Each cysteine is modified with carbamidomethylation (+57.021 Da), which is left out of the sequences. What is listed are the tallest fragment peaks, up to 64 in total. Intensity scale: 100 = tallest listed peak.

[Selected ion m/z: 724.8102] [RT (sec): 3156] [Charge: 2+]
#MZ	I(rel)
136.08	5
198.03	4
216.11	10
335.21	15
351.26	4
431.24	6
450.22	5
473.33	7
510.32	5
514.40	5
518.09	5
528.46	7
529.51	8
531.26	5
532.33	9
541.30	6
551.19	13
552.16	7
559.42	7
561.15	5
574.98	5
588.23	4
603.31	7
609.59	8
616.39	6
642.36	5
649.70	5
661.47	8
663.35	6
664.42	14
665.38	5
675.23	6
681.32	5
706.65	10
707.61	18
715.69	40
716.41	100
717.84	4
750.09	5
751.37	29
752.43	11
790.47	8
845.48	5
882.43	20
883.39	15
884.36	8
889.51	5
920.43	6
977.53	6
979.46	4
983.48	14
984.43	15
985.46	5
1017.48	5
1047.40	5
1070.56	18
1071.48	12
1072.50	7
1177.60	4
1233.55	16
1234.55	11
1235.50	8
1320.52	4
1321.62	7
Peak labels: 335.21 is y2 | 450.22 is y3 | 551.19 is y4 | 664.42 is y5 | 751.37 is y6 | 882.43 is y7 | 983.48 is y8 | 1070.56 is y9 | 1233.55 is y10 | 1320.52 is y11 | 216.11 is b2 | 198.03 is b2-H2O | 681.32 is b6-NH3 | 351.26 is a3 | 715.69 is prec-H2O 2+ | 136.08 is immonium Y | 665.38 is y5 13C | 752.43 is y6 13C | 883.39 is y7 13C | 1071.48 is y9 13C | 1234.55 is y10 13C
Candidate peptides:
1. QSYSTMSITDCR [99%]
Mods: only the fixed ones; Molecular formula: C57H93N17O23S2; Precursor error: -0.9 ppm; Bonds covered: 10 of 11; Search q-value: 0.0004; Termini: one end was not made by the enzyme

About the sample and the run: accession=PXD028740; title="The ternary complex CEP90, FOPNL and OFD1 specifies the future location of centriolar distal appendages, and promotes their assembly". The sample was taken from Homo sapiens. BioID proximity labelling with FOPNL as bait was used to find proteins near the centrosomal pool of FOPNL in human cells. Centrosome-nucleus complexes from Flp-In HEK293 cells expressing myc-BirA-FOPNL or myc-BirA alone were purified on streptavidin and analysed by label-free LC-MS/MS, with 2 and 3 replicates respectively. Sample conditions: strain: HEK293 Flp-In T-REx; material: centrosome-nucleus complexes; extract: streptavidin pull-down (BioID). The digesting enzyme was trypsin. Instrument = Orbitrap Fusion; fragmentation = CID. Fragment masses are of low resolution, good to about 0.5 m/z.